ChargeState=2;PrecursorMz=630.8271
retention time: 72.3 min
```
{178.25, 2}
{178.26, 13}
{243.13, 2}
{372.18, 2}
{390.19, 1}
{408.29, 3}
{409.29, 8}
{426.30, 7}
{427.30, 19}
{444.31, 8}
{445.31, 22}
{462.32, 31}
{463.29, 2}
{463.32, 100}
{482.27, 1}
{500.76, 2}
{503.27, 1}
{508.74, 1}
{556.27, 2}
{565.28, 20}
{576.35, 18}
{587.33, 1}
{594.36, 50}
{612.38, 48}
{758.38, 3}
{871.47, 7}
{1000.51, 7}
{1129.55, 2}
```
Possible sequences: {"RLPDFEIEEL": "highly likely, 90%"}
Modified residues: none; Elemental formula: C57H89N13O19; Precursor error: -0.1 ppm; Explained intensity: 13%; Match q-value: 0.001; Source protein: Chromatin remodeling regulator CECR2 (CECR2, Q9BXF3); Residues: 35-44; Taxon: Homo sapiens; Residues the ladder does not order: R1-D4, F5-E6
Peak annotations: 390.19 (y3 +EEL), 503.27 (y4 +I), 482.27 (b4), 758.38 (b6 +FE), 871.47 (b7 +I), 1000.51 (b8 +E), 500.76 (b8++), 1129.55 (b9 +E), 565.28 (b9++), 243.13 (y2-H2O), 372.18 (y3-H2O), 556.27 (b9-H2O++)

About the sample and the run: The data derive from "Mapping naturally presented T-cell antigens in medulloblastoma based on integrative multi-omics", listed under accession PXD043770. Sample species: Homo sapiens. The peptides went into the measurement without being digested by a protease. Mass spectrometer: Orbitrap Fusion Lumos. Fragmentation method: CID.